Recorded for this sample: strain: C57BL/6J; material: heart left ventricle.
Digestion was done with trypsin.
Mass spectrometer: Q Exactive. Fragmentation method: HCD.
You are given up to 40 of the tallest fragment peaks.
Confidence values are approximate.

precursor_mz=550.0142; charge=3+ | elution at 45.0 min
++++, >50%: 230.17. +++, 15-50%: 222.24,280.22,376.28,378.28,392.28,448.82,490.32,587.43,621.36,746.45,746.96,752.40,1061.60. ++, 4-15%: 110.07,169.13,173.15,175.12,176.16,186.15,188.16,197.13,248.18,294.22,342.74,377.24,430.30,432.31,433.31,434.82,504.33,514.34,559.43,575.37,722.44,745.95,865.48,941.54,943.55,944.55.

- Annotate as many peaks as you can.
  376.28 y1 +K[TMT6plex], 490.32 y2 +N, 621.36 y3 +M, 752.40 y4 +M, 865.48 y5 +L, 1061.60 y7 +PV, 587.43 b1 +[TMT6plex]-K[TMT6plex], 294.22 b1^2+, 342.74 b2^2+ +P, 392.28 b3^2+ +V, 448.82 b4^2+ +L, 514.34 b5^2+ +M, 559.43 a1, 230.17 tag ion

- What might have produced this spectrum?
  [TMT6plex]-K[TMT6plex]PVLMMNK[TMT6plex] 0.99